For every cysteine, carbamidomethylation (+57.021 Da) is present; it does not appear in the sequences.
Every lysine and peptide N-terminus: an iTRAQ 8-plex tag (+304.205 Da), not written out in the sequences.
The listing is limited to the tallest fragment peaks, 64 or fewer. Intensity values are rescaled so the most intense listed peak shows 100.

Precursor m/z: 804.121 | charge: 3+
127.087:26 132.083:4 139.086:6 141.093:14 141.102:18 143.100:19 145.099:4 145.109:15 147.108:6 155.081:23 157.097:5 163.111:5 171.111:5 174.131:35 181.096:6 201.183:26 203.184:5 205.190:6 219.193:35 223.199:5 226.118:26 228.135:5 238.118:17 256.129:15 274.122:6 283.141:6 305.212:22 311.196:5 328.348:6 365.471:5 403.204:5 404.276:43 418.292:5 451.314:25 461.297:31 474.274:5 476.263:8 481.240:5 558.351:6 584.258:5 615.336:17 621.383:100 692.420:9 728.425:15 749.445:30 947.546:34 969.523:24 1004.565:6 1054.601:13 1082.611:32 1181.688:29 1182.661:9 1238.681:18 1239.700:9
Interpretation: VGPP(ox)GPSGIVGPAGPTGAP(ox)GK
Confidence: 0.70
Neutral mass: 2409.341 Da
Labelled peaks:
127.087 26 internal GP-CO
132.083 4 ?
139.086 6 ?
141.093 14 ?
141.102 18 ?
143.100 19 ?
145.099 4 ?
145.109 15 ?
147.108 6 ?
155.081 23 internal GP
157.097 5 internal VG
163.111 5 ?
171.111 5 internal GI
174.131 35 ?
181.096 6 ?
201.183 26 ?
203.184 5 ?
205.190 6 ?
219.193 35 ?
223.199 5 ?
226.118 26 internal GPA
228.135 5 ?
238.118 17 internal GPT-H2O
256.129 15 internal GPT
274.122 6 ?
283.141 6 internal GPAG
305.212 22 whole tag
311.196 5 y(3)(2+)
328.348 6 ?
365.471 5 ?
403.204 5 ?
404.276 43 b(1)
418.292 5 ?
451.314 25 y(1)
461.297 31 b(2)
474.274 5 y(7)(2+)
476.263 8 ?
481.240 5 internal PAGPTG
558.351 6 b(3)
584.258 5 ?
615.336 17 y(11)(2+)
621.383 100 y(3)
692.420 9 y(4)
728.425 15 b(5)
749.445 30 y(5)
947.546 34 y(7)
969.523 24 b(8)
1004.565 6 y(8)
1054.601 13 ?
1082.611 32 b(9)
1181.688 29 b(10)
1182.661 9 ?
1238.681 18 b(11)
1239.700 9 ?

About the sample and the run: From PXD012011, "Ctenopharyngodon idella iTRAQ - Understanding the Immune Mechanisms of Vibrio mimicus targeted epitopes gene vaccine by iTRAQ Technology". Source organism: Ctenopharyngodon idella. Enzyme used for proteolysis: trypsin. The mass spectrometer used for acquisition was Q Exactive.